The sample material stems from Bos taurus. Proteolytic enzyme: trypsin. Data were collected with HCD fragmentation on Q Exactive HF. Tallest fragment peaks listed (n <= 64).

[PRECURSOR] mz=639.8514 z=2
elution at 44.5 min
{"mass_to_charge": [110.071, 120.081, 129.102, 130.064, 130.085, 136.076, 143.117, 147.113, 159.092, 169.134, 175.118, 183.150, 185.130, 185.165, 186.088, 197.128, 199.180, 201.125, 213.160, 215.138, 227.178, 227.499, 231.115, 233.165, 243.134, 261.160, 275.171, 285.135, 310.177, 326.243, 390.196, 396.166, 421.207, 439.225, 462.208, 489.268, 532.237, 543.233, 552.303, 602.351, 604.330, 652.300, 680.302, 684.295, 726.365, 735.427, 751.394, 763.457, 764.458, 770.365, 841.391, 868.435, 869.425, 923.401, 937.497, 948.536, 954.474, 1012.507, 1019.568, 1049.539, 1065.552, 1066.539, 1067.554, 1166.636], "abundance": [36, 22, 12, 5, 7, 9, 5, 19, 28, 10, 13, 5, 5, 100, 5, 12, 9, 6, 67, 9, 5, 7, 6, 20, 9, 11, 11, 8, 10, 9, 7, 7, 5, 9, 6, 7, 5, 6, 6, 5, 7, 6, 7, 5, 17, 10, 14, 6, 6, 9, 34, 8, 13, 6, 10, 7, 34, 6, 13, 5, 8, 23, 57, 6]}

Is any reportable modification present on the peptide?
Negative.

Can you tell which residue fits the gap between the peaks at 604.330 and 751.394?
The gap amounts to 147.064; the matching residue is phenylalanine (F) at residue mass 147.068.

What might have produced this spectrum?
VLESVFSQIEK
Chance of being right: 99%

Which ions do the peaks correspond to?
120.081,imm(F)
129.102,y1-H2O
130.085,y1-NH3
147.113,y1
185.165,a2
213.160,b2
421.207,internal SVFS
604.330,y5
751.394,y6
937.497,y8
1066.539,y9

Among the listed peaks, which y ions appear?
y1, y5, y6, y8 and y9.